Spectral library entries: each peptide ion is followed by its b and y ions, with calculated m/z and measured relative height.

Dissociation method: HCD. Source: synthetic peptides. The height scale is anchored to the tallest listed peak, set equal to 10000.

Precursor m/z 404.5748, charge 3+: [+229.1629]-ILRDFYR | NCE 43
```
600.28 (2700) y4
485.25 (5898) y3
456.34 (2700) b2
437.77 (400) b5 2+
435.24 (1500) y6 2+
378.69 (400) y5 2+
364.24 (7998) b4 2+
343.25 (9600) b1
338.18 (3701) y2
306.72 (1300) b3 2+
175.12 (10000) y1
```

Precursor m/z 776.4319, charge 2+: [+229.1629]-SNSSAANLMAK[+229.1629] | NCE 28
```
1235.66 (1600) y10
1176.59 (2300) b10
1121.62 (1000) y9
1105.55 (3201) b9
1034.59 (1500) y8
974.51 (3799) b8
947.55 (1899) y7
876.52 (2900) y6
861.43 (4500) b7
805.48 (3701) y5
747.38 (4199) b6
691.44 (2800) y4
676.35 (4399) b5
605.31 (3101) b4
578.35 (5400) y3
518.28 (2800) b3
447.31 (8599) y2
431.25 (3000) b2
376.28 (10000) y1
317.20 (3601) b1
```

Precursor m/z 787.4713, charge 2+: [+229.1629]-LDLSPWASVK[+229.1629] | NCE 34
```
1231.69 (1500) y9
1198.67 (800) b9
1116.66 (2300) y8
1099.60 (1000) b8
1012.57 (1300) b7
1003.58 (2500) y7
941.53 (1000) b6
916.55 (7202) y6
819.49 (700) y5
755.45 (200) b5
658.40 (8501) b4
633.41 (2400) y4
571.37 (4500) b3
562.38 (3401) y3
502.29 (100) y7 2+
475.34 (1700) y2
458.78 (300) y6 2+
458.28 (10000) b2
376.28 (6099) y1
343.25 (2900) b1
```

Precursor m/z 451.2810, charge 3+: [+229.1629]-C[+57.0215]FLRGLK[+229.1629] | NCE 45
```
650.35 (1400) b3
546.38 (3201) y3
537.27 (4700) b2
489.36 (1100) y2
481.82 (400) y6 2+
432.24 (200) b5 2+
408.29 (200) y5 2+
403.73 (600) b4 2+
390.20 (10000) b1
376.28 (4399) y1
351.74 (100) y4 2+
```

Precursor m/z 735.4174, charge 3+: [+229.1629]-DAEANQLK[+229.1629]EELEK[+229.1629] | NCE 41
```
1457.80 (200) b9
1346.83 (300) y7
1328.76 (200) b8
1233.75 (800) y6
971.50 (3501) b7
930.53 (1000) y12 2+
914.99 (800) b12 2+
895.01 (400) y11 2+
876.49 (3899) y5
858.42 (6401) b6
850.47 (900) b11 2+
794.97 (700) y9 2+
793.92 (3101) b10 2+
737.95 (500) y8 2+
730.36 (5698) b5
673.92 (1100) y7 2+
664.88 (2000) b8 2+
618.40 (3999) y3
617.38 (1100) y6 2+
616.31 (4900) b4
545.28 (10000) b3
505.32 (3799) y2
416.23 (3999) b2
376.28 (7402) y1
345.20 (9600) b1
```